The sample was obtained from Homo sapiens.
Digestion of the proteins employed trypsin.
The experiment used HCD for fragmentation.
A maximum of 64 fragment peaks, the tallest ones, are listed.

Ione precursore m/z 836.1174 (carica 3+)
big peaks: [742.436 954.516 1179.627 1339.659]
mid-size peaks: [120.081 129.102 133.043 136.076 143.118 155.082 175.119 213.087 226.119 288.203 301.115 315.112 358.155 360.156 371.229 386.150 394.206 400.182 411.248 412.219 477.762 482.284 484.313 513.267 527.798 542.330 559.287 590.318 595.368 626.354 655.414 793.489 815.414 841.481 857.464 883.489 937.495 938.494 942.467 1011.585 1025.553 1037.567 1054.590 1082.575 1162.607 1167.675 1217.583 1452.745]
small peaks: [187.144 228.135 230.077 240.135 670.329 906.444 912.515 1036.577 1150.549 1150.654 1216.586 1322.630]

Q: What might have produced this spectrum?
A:
- (+43.01)-KGTVLLADNVIC(+57.02)PGAPDFLAHVR 0.99

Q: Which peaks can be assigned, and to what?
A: y11 at 1179.627; y8 at 954.516; y12 at 1339.659; y6 at 742.436; y10 at 1082.575; imm. C(cam) at 133.043; y8++ at 477.762; int C(+57.02)PG at 315.112; b10 at 1054.590; int PGA at 226.119; int PG at 155.082; y4 at 482.284; y11++ at 590.318; y13 at 1452.745; b9-NH3 at 938.494; y1 at 175.119; b10-NH3 at 1037.567; b4-NH3 at 412.219; int C(+57.02)PGA at 386.150; y9 at 1025.553; y7 at 857.464; b6 at 655.414; imm. F at 120.081; b8 at 841.481; int PD at 213.087; y3 at 411.248; y5 at 595.368; int ADNV at 400.182; y11-NH3 at 1162.607; b5 at 542.330; int PDF at 360.156; int ADN at 301.115; int GTVL at 371.229; b10++ at 527.798; b11 at 1167.675; int DN at 230.077; y12-NH3 at 1322.630; y12++ at 670.329; b10-H2O at 1036.577; b11-NH3 at 1150.654

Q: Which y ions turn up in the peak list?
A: y1, y3, y4, y5, y6, y7, y8, y9, y10, y11, y12 and y13.